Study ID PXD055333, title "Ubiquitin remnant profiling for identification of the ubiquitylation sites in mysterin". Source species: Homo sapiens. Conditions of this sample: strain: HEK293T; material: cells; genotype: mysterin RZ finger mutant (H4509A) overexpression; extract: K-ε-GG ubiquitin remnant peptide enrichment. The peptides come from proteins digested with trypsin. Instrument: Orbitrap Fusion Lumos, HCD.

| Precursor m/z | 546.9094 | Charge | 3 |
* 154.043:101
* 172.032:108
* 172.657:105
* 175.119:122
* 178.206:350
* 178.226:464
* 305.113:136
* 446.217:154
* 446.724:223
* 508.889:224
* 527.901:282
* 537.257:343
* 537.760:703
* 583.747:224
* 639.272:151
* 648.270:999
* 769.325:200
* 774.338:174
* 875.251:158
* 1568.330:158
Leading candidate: TK[GG]ETNC[Carbamidomethyl]ESDRER - very likely
Modifications: a diglycine remnant of ubiquitin on K2 and carbamidomethylation on C6
Elemental formula: C61H103N23O28S
Monoisotopic mass: 1637.7064 Da
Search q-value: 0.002
Measured neutral mass: 1637.706 Da
Stretches of unproven order: T4-E11
Matched peaks:
mz,ion
648.270,y10(2+)
583.747,y9(2+)
769.325,y11(2+)
774.338,y6-NH3
639.272,y10-H2O(2+)
175.119,y1